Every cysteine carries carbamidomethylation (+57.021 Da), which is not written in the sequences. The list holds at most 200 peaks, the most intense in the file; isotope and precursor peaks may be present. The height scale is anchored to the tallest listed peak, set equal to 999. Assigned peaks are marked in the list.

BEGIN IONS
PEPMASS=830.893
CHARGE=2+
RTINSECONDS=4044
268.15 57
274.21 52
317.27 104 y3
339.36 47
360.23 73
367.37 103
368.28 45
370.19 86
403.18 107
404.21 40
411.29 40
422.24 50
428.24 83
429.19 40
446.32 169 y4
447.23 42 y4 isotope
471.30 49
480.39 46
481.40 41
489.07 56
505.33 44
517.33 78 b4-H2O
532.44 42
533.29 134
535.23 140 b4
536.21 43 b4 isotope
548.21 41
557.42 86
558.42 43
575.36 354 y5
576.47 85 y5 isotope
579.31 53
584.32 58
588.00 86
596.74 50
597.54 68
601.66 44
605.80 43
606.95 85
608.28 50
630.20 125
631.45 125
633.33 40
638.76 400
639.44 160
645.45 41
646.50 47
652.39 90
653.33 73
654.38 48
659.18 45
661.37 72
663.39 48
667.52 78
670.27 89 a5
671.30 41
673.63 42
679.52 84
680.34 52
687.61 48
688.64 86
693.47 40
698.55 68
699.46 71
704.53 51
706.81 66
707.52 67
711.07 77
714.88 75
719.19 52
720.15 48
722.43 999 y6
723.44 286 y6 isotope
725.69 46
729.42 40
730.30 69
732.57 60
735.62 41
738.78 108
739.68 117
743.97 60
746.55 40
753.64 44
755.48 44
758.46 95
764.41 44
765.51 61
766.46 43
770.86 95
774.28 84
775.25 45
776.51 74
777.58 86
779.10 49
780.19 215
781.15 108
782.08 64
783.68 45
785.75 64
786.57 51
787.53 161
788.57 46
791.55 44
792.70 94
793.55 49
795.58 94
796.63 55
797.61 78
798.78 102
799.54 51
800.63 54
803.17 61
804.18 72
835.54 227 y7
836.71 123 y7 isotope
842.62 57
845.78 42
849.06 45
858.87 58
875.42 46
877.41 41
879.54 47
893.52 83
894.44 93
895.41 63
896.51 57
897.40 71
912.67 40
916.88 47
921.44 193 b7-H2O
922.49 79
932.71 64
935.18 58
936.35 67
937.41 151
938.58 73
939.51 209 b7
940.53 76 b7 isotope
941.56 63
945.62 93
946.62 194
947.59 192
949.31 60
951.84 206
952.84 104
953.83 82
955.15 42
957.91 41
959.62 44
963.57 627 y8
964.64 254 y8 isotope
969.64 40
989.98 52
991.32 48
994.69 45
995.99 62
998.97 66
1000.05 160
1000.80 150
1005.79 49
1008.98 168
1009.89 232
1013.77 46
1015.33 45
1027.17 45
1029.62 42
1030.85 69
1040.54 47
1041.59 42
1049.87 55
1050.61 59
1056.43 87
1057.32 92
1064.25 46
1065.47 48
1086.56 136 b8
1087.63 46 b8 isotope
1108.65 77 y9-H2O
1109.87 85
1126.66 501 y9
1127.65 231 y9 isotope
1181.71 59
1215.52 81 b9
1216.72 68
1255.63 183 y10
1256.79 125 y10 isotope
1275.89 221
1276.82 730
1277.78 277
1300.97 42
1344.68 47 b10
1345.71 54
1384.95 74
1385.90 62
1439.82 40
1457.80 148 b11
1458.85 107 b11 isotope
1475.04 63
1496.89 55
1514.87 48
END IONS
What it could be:
* (fo)-FTEEYQLFEELGK | 75%
* FT(fo)EEYQLFEELGK | 10%
The doubt is over which residue is modified.
Protein match: Calcium/calmodulin-dependent protein kinase type II subunit alpha (Camk2a, P11275); Organism: Rattus norvegicus

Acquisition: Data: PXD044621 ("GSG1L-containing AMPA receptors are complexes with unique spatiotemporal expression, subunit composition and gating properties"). The sample comes from Rattus norvegicus. Recorded for this sample: material: brain membranes; extract: affinity purified protein complexes, in-gel tryptic digest. Protease for the digest: trypsin. The instrument was LTQ Orbitrap Elite. Fragment masses are of low resolution, good to about 0.5 m/z.